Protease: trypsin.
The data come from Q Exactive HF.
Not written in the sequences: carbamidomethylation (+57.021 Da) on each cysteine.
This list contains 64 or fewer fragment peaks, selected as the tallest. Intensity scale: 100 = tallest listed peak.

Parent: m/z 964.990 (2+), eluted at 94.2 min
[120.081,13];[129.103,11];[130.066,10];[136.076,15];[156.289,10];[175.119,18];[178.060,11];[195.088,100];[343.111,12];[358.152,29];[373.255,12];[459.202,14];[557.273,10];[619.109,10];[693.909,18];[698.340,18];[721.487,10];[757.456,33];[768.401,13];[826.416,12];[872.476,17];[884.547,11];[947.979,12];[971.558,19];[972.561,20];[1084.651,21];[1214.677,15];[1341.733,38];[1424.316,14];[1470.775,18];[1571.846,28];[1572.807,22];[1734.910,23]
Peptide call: GHYTEGAELVDGVLDVVR
Reliability: 99%
Monoisotopic mass: 1927.9640 Da
Matched intensity: 64%
Cleavages seen: 10 of 17
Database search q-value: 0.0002
Precursor neutral mass: 1927.965 Da
What each peak is: 136.076 (imm Y); 175.119 (y1); 195.088 (b2); 358.152 (b3); 373.255 (y3); 459.202 (b4); 757.456 (y7); 872.476 (y8); 971.558 (y9); 972.561 (y9 M+1); 1084.651 (y10); 1341.733 (y13); 1470.775 (y14); 1571.846 (y15); 1734.910 (y16)